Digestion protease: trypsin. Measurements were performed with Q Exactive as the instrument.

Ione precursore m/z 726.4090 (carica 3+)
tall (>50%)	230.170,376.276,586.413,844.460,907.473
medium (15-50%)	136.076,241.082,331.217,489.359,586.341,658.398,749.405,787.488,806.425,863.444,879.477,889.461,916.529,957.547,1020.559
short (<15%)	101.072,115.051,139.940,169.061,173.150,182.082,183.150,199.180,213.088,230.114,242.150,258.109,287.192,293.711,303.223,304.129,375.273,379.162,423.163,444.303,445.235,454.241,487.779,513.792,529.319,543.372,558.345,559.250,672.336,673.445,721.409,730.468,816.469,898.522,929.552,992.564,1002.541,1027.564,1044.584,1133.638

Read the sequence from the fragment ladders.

The neutral mass of the precursor (m/z 726.4090, 3+) is 2176.205 Da.

y series, read from the C-terminus, starting from water plus a proton (19.018):
y1 376.276: +357.258 = K(+229.16)
y2 489.359: +113.083 = L/I
y3 586.413: +97.054 = P
y4 673.445: +87.032 = S
y5 730.468: +57.023 = G
y6 787.488: +57.020 = G
y7 916.529: +129.041 = E
y8 1044.584: +128.055 = Q
What remains between the final y ion and the whole peptide (MH+)? 1132.63 = an open gap

b series, N-terminal residue first, counted from a proton (1.007):
b1 331.217: +330.210 = T with the terminal +229.16
b3 529.319: +198.102 = possibly P + T (order not shown)
b4 586.341: +57.022 = G
b5 749.405: +163.064 = Y
b6 806.425: +57.020 = G
b7 907.473: +101.048 = T
b8 1020.559: +113.086 = L/I
b9 1133.638: +113.079 = L/I

What the steps support is (+229.16)-T{198.102}GYGTLLQEGGSPLK(+229.16); they leave the rest open. Read L as L or I.

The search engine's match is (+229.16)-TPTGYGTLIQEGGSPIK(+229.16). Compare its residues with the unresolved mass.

PT accounts for the 198.102 gap (calc. 198.100).
Its calculated mass is 2176.215 Da, and the precursor gives 2176.205.

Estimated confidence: almost certain, 99%
Identified fragments:
376.276: y1
489.359: y2
586.413: y3
293.711: y3²⁺
673.445: y4
730.468: y5
787.488: y6
916.529: y7
1044.584: y8
331.217: b1
529.319: b3
586.341: b4
749.405: b5
806.425: b6
907.473: b7
1020.559: b8
1133.638: b9
898.522: y7-H2O
1027.564: y8-NH3
513.792: y8-H2O²⁺
889.461: b7-H2O
1002.541: b8-H2O
303.223: a1
558.345: a4
721.409: a5
879.477: a7
992.564: a8
115.051: int(GG)
230.114: int(QE-CO)
242.150: int(IQ)
258.109: int(QE)
379.162: int(TGYG)
101.072: immonium Q
136.076: immonium Y
230.170: intact tag